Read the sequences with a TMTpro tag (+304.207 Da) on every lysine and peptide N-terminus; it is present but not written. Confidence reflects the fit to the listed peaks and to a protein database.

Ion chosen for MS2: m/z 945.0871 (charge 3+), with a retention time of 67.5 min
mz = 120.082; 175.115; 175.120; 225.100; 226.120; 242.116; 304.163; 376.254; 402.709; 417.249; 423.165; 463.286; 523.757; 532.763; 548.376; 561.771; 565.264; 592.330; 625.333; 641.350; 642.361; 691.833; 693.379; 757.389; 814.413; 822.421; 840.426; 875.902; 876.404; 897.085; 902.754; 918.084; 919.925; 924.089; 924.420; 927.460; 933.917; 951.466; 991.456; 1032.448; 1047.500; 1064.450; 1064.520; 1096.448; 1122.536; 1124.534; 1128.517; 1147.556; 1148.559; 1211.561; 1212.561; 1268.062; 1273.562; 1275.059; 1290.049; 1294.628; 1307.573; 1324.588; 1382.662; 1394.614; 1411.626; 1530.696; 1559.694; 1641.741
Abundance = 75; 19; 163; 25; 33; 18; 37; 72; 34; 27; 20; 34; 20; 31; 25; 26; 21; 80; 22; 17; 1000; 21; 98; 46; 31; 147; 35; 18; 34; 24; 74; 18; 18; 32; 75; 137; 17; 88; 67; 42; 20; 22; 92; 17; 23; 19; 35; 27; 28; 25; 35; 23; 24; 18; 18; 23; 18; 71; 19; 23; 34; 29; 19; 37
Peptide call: ASETEENGSDSFM[Oxidation]HSM[Oxidation]DPQLER
P(correct): 0.99
Next best: none
Mods: oxidation on M13 and oxidation on M16; Formula: C108[13C]7H178N30[15N]2O47S2; Calculated mass: 2832.2139 Da; Explained intensity: 73%; Bonds covered: 16 of 21; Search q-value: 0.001; Taxon: Mus musculus; Precursor neutral mass: 2832.239 Da; Order taken from the database: N7-G8, S9-D10, F12-M13, S15-M16, P18-Q19
Interpreted peaks: 642.361: y5; 175.120: y1; 822.421: b5; 927.460: y8-CH4SO; 693.379: b4; 1064.520: y9-CH4SO; 951.466: b6; 592.330: b3; 120.082: imm F; 376.254: b1; 1324.588: b10; 991.456: y8; 757.389: y6; 304.163: y2; 1212.561: y10-CH4SO isotope; 1128.517: y9; 840.426: y7-CH4SO; 463.286: b2; 1411.626: b11; 226.120: internal-PQ; 417.249: y3; 225.100: internal-HS; 1211.561: y10-CH4SO; 1122.536: b8; 625.333: y5-NH3; 1047.500: b7-H2O; 1307.573: b10-NH3; 1096.448: b17++

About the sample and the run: The sample material stems from Mus musculus. Experimental condition: run type: fraction series; material: hippocampus; fraction: 20. The peptides result from digestion with trypsin. Tandem mass spectra were obtained on Orbitrap Exploris 480 by means of HCD fragmentation.